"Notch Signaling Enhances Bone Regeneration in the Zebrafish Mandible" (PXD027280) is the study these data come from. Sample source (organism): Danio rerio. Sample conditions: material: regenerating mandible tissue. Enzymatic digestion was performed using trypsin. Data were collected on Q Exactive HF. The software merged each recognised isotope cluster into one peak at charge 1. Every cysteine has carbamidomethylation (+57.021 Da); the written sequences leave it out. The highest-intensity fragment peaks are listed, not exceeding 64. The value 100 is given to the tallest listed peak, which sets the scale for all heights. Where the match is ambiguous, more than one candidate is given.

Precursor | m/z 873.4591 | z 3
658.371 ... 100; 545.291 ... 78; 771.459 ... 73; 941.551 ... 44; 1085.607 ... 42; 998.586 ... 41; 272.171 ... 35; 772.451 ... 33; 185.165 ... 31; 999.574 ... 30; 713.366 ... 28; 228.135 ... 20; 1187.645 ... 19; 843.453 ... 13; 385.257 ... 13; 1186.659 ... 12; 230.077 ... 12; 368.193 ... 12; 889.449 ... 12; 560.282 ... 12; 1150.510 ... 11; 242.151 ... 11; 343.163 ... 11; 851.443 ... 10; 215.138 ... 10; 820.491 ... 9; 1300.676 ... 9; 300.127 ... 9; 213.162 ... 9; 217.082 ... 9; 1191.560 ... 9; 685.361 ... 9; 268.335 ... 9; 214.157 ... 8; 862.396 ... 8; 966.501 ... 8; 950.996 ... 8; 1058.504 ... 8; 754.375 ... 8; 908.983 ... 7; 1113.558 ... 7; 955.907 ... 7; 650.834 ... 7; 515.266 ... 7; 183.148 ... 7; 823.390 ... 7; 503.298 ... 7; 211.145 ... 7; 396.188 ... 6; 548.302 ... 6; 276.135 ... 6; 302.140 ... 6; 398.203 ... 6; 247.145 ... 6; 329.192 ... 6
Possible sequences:
#1 AGGNLFGLLQGTSSETSGGLLICLPR | very likely, 90%
Formula: C113H188N32O37S | Monoisotopic mass: 2617.3534 Da | Matched intensity: 59% | Species: Danio rerio | Order taken from the database: A1-N4, L5-F6, G7-E15, G19-L20, P25-R26
Fragment annotation: 183.148 internal LP-CO, 211.145 internal LP, 214.157 internal LQ-CO, 217.082 internal SE, 228.135 internal NL, 242.151 internal LQ, 272.171 y2, 300.127 b4, 385.257 y3, 396.188 b5-NH3, 545.291 y4, 560.282 b6, 658.371 y5, 713.366 b8-NH3, 771.459 y6, 941.551 y8, 998.586 y9, 1085.607 y10, 1186.659 y11